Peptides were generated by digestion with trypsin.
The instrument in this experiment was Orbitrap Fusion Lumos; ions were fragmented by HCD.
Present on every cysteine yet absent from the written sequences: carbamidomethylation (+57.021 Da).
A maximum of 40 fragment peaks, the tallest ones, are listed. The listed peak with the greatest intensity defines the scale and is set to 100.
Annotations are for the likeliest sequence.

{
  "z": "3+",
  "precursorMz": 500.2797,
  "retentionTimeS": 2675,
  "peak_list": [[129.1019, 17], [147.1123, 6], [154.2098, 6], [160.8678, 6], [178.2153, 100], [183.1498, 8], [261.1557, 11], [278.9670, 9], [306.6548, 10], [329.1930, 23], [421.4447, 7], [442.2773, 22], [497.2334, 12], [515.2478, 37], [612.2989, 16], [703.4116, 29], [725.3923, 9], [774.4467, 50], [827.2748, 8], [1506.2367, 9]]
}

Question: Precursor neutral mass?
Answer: 1497.817 Da [(m/z − 1.00728) × 3].

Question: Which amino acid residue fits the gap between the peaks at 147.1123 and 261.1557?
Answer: Gap: 114.0434 | Match: asparagine (N) | Residue mass: 114.0429

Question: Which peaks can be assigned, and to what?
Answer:
  147.1123 y1+ +K
  261.1557 y2+ +N
  703.4116 y5+ +SK[+114.0429]L
  774.4467 y6+ +A
  515.2478 b5+
  612.2989 b6+ +P
  306.6548 b6++
  725.3923 b7+ +L
  129.1019 y1-H2O+
  497.2334 b5-H2O+

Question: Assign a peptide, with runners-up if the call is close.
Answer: KEAADPLASK[+114.0429]LNK - 98%

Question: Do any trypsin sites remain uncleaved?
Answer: 1 missed: after K1.